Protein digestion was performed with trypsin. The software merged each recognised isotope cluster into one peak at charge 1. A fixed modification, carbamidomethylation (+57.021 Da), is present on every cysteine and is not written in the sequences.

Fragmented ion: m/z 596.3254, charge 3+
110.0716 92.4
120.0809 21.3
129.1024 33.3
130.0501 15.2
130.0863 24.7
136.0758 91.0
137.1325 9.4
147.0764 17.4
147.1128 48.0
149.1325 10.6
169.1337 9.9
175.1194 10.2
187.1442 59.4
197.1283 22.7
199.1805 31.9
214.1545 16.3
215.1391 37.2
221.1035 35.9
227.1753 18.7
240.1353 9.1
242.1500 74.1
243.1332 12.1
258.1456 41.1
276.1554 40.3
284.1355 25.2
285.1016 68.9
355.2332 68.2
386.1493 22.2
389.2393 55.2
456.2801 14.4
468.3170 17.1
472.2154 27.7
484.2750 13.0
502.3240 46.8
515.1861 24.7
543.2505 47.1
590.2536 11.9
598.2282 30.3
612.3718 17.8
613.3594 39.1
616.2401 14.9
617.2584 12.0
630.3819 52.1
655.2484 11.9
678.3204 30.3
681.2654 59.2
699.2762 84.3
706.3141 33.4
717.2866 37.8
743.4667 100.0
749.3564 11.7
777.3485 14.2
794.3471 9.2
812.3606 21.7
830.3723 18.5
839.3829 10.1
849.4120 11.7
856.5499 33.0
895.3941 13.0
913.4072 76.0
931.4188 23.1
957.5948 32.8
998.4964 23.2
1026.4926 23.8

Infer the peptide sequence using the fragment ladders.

For the precursor at m/z 596.3254 in charge state 3+, the neutral mass is 1785.954 Da.

y series (read from the C-terminus; start 19.018, water plus a proton):
y1 147.1128: +128.0950 = K
y2 276.1554: +129.0426 = E
y3 389.2393: +113.0839 = L/I
y4 502.3240: +113.0847 = L/I
y5 630.3819: +128.0579 = Q
y6 743.4667: +113.0848 = L/I
y7 856.5499: +113.0832 = L/I
y8 957.5948: +101.0449 = T
What is left from the last y ion to MH+: 829.37 = residues left unassigned

b series | from N-terminus | start H+ (1.007):
b2 285.1016: +284.0943 = a gap that fits H + M(+15.99) (order open)
b3 386.1493: +101.0477 = T
b5 616.2401: +230.0908 = a gap that fits E + T, or M + V (order open)
b6 717.2866: +101.0465 = T
b7 830.3723: +113.0857 = L/I
b8 931.4188: +101.0465 = T

Putting the steps together: <gap 284.0943>T<gap 230.0908>TLTLLQLLEK. This is not a full sequence. Mass does not tell L from I, so L stands for either.

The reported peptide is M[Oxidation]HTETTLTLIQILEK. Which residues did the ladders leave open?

The gap of 284.0943 is M[Oxidation]H, calculated 284.094.
The gap of 230.0908 is ET, calculated 230.090.
Its calculated mass is 1785.955 Da, and the precursor gives 1785.954.

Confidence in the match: almost certain
Ion assignments:
  110.0716 imm(H)
  129.1024 y1-H2O
  130.0863 y1-NH3
  147.1128 y1
  187.1442 int(TL-CO)
  197.1283 int(TL-H2O)
  199.1805 int(LI-CO)
  214.1545 int(IQ-CO)
  215.1391 int(TL)
  221.1035 b2-CH4SO
  227.1753 int(LI)
  242.1500 int(IQ)
  243.1332 int(LE)
  258.1456 y2-H2O
  276.1554 y2
  285.1016 b2
  355.2332 int(LIQ)
  386.1493 b3
  389.2393 y3
  456.2801 int(TLIQ)
  468.3170 int(LIQI)
  484.2750 int(QILE)
  502.3240 y4
  598.2282 b5-H2O
  612.3718 y5-H2O
  613.3594 y5-NH3
  616.2401 b5
  630.3819 y5
  699.2762 b6-H2O
  717.2866 b6
  743.4667 y6
  812.3606 b7-H2O
  830.3723 b7
  856.5499 y7
  913.4072 b8-H2O
  931.4188 b8
  957.5948 y8
  1026.4926 b9-H2O